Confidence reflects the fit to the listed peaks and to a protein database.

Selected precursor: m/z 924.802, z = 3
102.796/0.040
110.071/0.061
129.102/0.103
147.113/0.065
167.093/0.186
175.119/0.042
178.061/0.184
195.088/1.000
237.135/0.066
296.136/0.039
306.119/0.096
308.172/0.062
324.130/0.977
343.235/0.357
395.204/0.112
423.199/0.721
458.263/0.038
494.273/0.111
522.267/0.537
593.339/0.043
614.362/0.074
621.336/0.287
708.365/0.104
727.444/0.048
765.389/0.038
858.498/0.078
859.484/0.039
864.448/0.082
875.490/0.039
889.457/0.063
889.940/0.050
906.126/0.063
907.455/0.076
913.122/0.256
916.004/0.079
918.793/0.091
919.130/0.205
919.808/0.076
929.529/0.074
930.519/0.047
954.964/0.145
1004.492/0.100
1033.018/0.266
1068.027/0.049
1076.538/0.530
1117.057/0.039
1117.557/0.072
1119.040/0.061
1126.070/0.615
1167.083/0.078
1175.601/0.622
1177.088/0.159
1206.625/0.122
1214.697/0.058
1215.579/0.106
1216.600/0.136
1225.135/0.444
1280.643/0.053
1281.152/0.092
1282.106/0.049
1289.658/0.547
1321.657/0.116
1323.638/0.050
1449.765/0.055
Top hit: GHEVVVSGVMEQAKDNYAMLRDPVK
Confidence: firm, 99%
Formula: C119H194N34O38S2
Calculated monoisotopic mass: 2771.3735 Da
Intensity explained: 87%
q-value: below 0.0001
Source protein: Transcription termination factor Rho (rho, B2UR37)
Protein positions: 105-129
Organism: Akkermansia muciniphila
Order not shown by the fragments: G1-H2, E11-A13, N16-Y17, P23-V24
Annotated peaks: 110.071 = Imm-H, 129.102 = y1-H2O, 147.113 = y1, 167.093 = a2, 195.088 = b2, 296.136 = a3, 306.119 = b3-H2O, 324.130 = b3, 343.235 = y3, 395.204 = a4, 423.199 = b4, 458.263 = y4, 494.273 = a5, 522.267 = b5, 593.339 = a6, 614.362 = y5, 621.336 = b6, 708.365 = b7, 727.444 = y6, 765.389 = b8, 858.498 = y7, 864.448 = b9, 889.457 = y15^2, 918.793 = precursor-H2O^3, 919.130 = precursor-NH3^3, 929.529 = y8, 954.964 = y16^2, 1004.492 = y17^2, 1033.018 = y18^2, 1068.027 = y19-NH3^2, 1076.538 = y19^2, 1117.057 = y20-H2O^2, 1117.557 = y20-NH3^2, 1126.070 = y20^2, 1167.083 = y21-NH3^2, 1175.601 = y21^2, 1206.625 = y10, 1215.579 = b22^2, 1216.600 = y22-NH3^2, 1225.135 = y22^2, 1280.643 = y23-H2O^2, 1281.152 = y23-NH3^2, 1289.658 = y23^2, 1321.657 = y11, 1323.638 = b13, 1449.765 = y12

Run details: Derived from Akkermansia muciniphila ATCC BAA-835. The sample: strain: MucT (ATCC BAA-835); material: cells; medium: basal medium; treatment: vehicle control; time: 21 h. Proteolytic enzyme: trypsin. The peptide ions were fragmented by HCD; the mass spectrometer was Orbitrap Exploris 480.